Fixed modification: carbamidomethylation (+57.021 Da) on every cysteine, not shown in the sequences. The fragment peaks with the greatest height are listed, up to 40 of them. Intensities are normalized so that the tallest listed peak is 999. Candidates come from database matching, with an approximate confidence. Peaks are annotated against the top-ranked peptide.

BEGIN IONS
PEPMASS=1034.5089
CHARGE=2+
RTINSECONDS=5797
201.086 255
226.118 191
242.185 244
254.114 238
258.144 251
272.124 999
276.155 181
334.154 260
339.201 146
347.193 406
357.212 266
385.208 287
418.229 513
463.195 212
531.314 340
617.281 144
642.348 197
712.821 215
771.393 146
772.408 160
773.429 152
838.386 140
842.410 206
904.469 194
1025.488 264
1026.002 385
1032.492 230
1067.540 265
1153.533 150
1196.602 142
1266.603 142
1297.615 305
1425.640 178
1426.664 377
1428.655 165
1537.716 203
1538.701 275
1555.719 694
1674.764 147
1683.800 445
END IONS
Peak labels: 276.155 -> y2 +EK; 347.193 -> y3 +A; 418.229 -> y4 +A; 531.314 -> y5 +L; 773.429 -> y7 +EL; 904.469 -> y8 +M; 1067.540 -> y9 +Y; 1196.602 -> y10 +E; 1297.615 -> y11 +T; 1426.664 -> y12 +E; 1555.719 -> y13 +E; 1683.800 -> y14 +K; 842.410 -> y14++; 201.086 -> b2 +EA; 272.124 -> b3 +A; 385.208 -> b4 +I; 642.348 -> b6 +KE; 771.393 -> b7 +E; 712.821 -> b12++; 1537.716 -> b13 +L; 258.144 -> y2-H2O; 1538.701 -> y13-NH3; 254.114 -> b3-H2O; 357.212 -> a4; 1025.488 -> prec-H2O++; 1026.002 -> prec-NH3++; 242.185 -> int. IK
Sequence: EAAIKEETEYMELLAAEK (99%)
PTMs: none | Formula: C90H146N20O33S | Calculated mass: 2067.0082 Da | Error: -2.4 ppm | Intensity explained: 79% | Backbone bonds with an ion: 15 of 17 | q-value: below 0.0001 | From protein: Transmembrane and coiled-coil domain-containing protein 3 (TMCO3, Q6UWJ1) | Position in protein: 144-161

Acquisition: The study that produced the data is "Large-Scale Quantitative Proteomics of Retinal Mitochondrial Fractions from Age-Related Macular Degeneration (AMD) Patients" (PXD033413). This sample is of Homo sapiens origin. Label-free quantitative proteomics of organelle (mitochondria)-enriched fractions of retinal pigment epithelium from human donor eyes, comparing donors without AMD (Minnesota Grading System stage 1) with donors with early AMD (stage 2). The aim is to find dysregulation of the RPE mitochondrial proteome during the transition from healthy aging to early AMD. Recorded for this sample: material: retinal pigment epithelium, organelle-enriched fraction; clinical group: early AMD (Minnesota Grading System stage 2). The protease here was trypsin. Instrument used: Orbitrap Fusion Lumos.